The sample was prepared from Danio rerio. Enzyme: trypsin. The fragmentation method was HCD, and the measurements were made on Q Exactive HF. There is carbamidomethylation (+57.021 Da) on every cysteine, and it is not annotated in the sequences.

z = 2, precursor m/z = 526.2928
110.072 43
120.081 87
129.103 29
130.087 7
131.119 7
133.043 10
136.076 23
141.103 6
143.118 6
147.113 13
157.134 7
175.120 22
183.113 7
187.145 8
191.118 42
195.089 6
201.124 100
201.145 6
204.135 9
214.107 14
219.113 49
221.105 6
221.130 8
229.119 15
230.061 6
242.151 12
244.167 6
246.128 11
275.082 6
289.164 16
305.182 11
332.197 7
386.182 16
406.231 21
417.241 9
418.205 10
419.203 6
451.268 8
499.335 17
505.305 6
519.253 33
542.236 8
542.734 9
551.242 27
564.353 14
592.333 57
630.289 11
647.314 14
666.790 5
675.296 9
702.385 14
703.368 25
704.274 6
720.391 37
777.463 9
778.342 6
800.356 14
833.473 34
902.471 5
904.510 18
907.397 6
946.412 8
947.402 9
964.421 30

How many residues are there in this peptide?
Peptide length = 10 residues.

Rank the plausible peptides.
1) FAIQSVTTGK, 99%

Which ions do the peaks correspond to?
120.081 is imm F; 129.103 is y1-H2O; 130.087 is y1-NH3; 147.113 is y1; 183.113 is VT-H2O internal; 191.118 is a2; 201.124 is VT internal; 204.135 is y2; 219.113 is b2; 242.151 is IQ internal; 305.182 is y3; 332.197 is b3; 406.231 is y4; 417.241 is y8²⁺; 592.333 is y6; 702.385 is y7-H2O; 703.368 is y7-NH3; 720.391 is y7; 833.473 is y8; 904.510 is y9

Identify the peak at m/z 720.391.
You are looking at y7 at m/z 720.391, which corresponds to the last 7 residues (QSVTTGK), charge 1+.

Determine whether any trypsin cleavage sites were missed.
Missed sites: 0.